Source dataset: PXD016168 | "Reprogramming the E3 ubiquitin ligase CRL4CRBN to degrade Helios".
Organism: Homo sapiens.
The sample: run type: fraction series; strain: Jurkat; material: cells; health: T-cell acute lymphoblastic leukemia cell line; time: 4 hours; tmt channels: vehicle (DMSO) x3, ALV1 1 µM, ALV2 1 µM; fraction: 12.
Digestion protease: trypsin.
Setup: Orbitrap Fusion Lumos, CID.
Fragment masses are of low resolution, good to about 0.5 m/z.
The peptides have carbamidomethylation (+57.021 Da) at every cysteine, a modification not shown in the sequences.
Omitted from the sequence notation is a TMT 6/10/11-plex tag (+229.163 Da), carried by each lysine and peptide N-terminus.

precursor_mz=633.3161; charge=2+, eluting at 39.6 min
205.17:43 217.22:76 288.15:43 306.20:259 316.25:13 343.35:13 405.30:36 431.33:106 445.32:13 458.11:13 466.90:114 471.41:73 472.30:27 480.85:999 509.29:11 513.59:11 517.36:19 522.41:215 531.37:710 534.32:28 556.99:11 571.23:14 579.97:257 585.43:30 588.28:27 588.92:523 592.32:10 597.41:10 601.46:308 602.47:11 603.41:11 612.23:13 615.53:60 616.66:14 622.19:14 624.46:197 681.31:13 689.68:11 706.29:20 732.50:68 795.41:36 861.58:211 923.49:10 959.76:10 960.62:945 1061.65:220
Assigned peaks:
- 205.17: y2 +DA
- 306.20: y3 +T
- 405.30: y4 +V
- 534.32: y5 +E
- 795.41: y7 +NM[Oxidation]
- 471.41: b2 +LQ
- 585.43: b3 +N
- 732.50: b4 +M[Oxidation]
- 861.58: b5 +E
- 960.62: b6 +V
- 1061.65: b7 +T
- 288.15: y3-H2O
- 624.46: parent-H2O(2+)
- 472.30: b2 iso1
Putative IDs:
- LQNM[Oxidation]EVTDA (confidence 99%)
Molecular formula: C49[13C]4H89N12[15N]O20S
Calculated monoisotopic mass: 1264.6172 Da
Precursor mass error: +0.3 ppm
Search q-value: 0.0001
Organism: Homo sapiens
Observed mass: 1264.618 Da